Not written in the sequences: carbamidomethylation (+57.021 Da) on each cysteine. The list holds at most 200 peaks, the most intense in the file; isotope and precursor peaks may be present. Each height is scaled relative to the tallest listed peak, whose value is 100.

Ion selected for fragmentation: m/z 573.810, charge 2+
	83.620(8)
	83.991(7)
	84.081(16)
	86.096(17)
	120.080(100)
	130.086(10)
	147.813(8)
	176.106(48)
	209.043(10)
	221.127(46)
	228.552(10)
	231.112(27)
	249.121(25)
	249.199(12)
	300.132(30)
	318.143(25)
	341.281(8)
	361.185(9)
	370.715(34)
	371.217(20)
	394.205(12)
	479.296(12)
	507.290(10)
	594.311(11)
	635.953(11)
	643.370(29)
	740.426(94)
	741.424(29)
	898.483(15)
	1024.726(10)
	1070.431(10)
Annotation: 643.370 is y7, 740.426 is y8, 370.715 is y8++, 898.483 is y10, 249.121 is b2, 130.086 is y1-NH3, 231.112 is b2-H2O, 318.143 is b3-H2O, 221.127 is a2, 394.205 is int(PPGAA), 507.290 is int(PPGAAL), 84.081 is immonium K-NH3, 86.096 is immonium L/I, 120.080 is immonium F, 371.217 is y8++ isotope, 741.424 is y8 isotope
Putative peptide: FTSAPPGAALSK - highly likely, 90%
Formula: C52H83N13O16 | Calculated monoisotopic mass: 1145.6081 Da | Explained intensity: 71% | Order taken from the database: F1-T2, S3-A4, P6-K12

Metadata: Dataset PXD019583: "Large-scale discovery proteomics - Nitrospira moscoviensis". Sample organism: Nitrospira moscoviensis. Enzyme used for proteolysis: trypsin. MS used: Q Exactive.